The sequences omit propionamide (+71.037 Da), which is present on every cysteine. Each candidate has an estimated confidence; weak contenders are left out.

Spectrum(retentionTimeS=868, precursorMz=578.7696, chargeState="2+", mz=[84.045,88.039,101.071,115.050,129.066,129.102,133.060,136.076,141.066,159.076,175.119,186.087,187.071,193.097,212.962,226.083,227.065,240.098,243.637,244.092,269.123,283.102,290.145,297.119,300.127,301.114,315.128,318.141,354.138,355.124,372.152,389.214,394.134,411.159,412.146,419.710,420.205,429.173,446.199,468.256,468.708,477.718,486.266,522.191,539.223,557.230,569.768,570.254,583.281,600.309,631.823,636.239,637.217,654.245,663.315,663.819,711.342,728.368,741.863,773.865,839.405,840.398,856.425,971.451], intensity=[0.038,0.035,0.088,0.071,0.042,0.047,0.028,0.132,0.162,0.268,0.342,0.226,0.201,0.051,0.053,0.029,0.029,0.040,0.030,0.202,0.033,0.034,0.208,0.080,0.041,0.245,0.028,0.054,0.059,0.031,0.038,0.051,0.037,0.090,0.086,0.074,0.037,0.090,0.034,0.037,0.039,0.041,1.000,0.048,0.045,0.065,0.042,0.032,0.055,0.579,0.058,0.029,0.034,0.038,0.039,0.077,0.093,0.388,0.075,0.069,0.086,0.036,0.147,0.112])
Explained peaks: [(175.119, "y1+ +R"), (290.145, "y2+ +D"), (389.214, "y3+ +V"), (486.266, "y4+ +P"), (600.309, "y5+ +N"), (728.368, "y6+ +Q"), (856.425, "y7+ +Q"), (971.451, "y8+ +D"), (115.050, "b2+ +GG"), (186.087, "b3+ +A"), (301.114, "b4+ +D"), (429.173, "b5+ +Q"), (557.230, "b6+ +Q"), (468.256, "y4-H2O+"), (583.281, "y5-NH3+"), (711.342, "y6-NH3+"), (839.405, "y7-NH3+"), (419.710, "y7-H2O++"), (420.205, "y7-NH3++"), (477.718, "y8-NH3++"), (283.102, "b4-H2O+"), (411.159, "b5-H2O+"), (412.146, "b5-NH3+"), (539.223, "b6-H2O+"), (654.245, "b7-NH3+"), (569.768, "precursor-H2O++"), (570.254, "precursor-NH3++"), (129.066, "GA internal"), (159.076, "AD-CO internal"), (187.071, "AD internal"), (244.092, "DQ internal"), (315.128, "ADQ internal"), (372.152, "DQQ internal"), (84.045, "immonium Q-NH3"), (88.039, "immonium D"), (101.071, "immonium Q")]
Peptide candidates:
1. GGADQQNPVDR (99%)
Modified residues: none | Molecular formula: C45H73N17O19 | Error: -1.9 ppm | Share of listed intensity explained: 78% | Source protein: Lysophosphatidic acid phosphatase type 6 (ACP6, A6H757) | Protein positions: 35-45 | Neutral mass: 1155.525 Da | Termini: one end was not made by the enzyme

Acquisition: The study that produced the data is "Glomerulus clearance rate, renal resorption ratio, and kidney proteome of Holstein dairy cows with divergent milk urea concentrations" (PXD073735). Derived from Bos taurus. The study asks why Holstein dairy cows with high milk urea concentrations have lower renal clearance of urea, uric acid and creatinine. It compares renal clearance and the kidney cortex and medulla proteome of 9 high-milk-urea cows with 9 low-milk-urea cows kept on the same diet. Experimental condition: strain: German Holstein; material: kidney cortex and medulla; medium: total mixed ration, 15% crude protein. Protein digestion was performed with trypsin. Acquired on Q Exactive HF.